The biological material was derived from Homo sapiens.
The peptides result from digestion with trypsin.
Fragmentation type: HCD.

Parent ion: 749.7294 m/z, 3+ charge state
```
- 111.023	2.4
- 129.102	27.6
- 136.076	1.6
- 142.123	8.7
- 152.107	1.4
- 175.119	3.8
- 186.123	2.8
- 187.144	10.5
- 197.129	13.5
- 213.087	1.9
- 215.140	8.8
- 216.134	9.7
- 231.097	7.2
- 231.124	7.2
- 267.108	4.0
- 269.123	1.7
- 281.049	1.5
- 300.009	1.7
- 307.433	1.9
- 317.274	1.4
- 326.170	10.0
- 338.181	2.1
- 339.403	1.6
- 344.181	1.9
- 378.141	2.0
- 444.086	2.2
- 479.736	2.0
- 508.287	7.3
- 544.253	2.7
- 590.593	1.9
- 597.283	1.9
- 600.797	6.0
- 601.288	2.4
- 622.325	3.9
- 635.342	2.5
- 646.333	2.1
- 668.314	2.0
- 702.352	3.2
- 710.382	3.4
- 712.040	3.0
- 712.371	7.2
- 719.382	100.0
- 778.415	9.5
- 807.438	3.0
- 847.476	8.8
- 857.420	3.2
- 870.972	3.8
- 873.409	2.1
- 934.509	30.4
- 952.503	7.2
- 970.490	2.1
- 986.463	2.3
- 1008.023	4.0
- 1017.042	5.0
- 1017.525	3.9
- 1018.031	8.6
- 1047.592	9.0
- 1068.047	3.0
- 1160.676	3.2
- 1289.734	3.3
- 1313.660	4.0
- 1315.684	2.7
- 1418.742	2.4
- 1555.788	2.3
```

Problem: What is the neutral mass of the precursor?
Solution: 2246.166 Da [(m/z − 1.00728) × 3].

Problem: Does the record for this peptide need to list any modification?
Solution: No.

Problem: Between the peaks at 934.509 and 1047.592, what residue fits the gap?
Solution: Gap: 113.083 | Match: leucine or isoleucine (L/I) | Residue mass: 113.084

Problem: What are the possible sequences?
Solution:
  ITEYGKHEELLSKPNGIYR 99%

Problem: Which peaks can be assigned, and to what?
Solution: 136.076 [imm. Y], 175.119 [y1], 186.123 [internal GK], 187.144 [a2], 197.129 [b2-18], 213.087 [internal TE-18], 215.140 [b2], 216.134 [internal SK], 231.097 [internal TE], 267.108 [internal HE], 269.123 [internal PNG], 326.170 [b3-18], 338.181 [y2], 344.181 [b3], 479.736 [b8^2], 508.287 [y4], 544.253 [b9^2], 600.797 [b10^2], 622.325 [y5], 635.342 [y16^3], 702.352 [y6-17], 712.040 [y18^3], 712.371 [y18^3 M+1], 719.382 [y6], 778.415 [y13^2], 847.476 [y7], 870.972 [y15^2], 934.509 [y8], 952.503 [y16^2], 1008.023 [y17-18^2], 1047.592 [y9], 1160.676 [y10], 1313.660 [b11]